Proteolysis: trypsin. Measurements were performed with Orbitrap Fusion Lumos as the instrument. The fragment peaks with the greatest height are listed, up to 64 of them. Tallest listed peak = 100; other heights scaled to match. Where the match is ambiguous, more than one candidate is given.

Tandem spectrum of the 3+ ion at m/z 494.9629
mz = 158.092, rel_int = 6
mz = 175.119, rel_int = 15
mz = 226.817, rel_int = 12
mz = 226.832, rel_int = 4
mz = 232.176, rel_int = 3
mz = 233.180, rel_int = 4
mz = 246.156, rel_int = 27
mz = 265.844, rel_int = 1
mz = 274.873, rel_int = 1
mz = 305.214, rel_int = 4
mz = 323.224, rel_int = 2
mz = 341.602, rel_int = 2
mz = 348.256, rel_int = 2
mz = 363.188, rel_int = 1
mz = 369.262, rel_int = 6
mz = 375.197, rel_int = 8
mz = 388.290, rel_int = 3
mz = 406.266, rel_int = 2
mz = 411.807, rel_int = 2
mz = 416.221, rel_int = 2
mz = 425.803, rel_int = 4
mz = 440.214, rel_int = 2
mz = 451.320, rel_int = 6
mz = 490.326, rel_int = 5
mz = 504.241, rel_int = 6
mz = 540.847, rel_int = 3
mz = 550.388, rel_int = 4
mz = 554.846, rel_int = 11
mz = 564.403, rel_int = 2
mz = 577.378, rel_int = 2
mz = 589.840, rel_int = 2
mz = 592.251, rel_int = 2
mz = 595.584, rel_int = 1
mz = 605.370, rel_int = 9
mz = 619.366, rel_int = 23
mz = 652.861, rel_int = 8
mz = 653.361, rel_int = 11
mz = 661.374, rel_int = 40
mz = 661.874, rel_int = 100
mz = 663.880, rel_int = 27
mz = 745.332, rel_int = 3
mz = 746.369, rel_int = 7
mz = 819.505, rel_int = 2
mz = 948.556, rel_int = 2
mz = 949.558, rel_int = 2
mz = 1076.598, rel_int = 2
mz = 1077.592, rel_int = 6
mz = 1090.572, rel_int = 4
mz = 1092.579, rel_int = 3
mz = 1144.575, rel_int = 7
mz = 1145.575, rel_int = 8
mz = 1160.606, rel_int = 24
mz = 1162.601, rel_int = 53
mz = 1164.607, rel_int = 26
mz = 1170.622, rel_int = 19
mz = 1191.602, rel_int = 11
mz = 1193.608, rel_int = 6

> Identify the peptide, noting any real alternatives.
[+304.2071]-K[+304.2071]LEEEAR
Estimated confidence: 99%
Competing matches: n/a

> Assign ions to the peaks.
y1 +R (175.119); y2 +A (246.156); y3 +E (375.197); y4 +E (504.241); y6 +LE (746.369); b1^2 +[+304.2071]-K[+304.2071] (369.262); b2^2 +L (425.803); b3^2 +E (490.326); b4^2 +E (554.846); b5^2 +E (619.366); y1-NH3 (158.092); tag ion (305.214)

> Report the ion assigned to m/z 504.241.
m/z 504.241 = y4; the last 4 residues (EEAR), charge 1+.

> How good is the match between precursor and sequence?
The m/z calculates to 494.9639, so the error is -2.0 ppm.

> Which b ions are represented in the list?
b1, b2, b3, b4 and b5.

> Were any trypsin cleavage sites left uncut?
Cleavage did not occur after K1; the total is 1.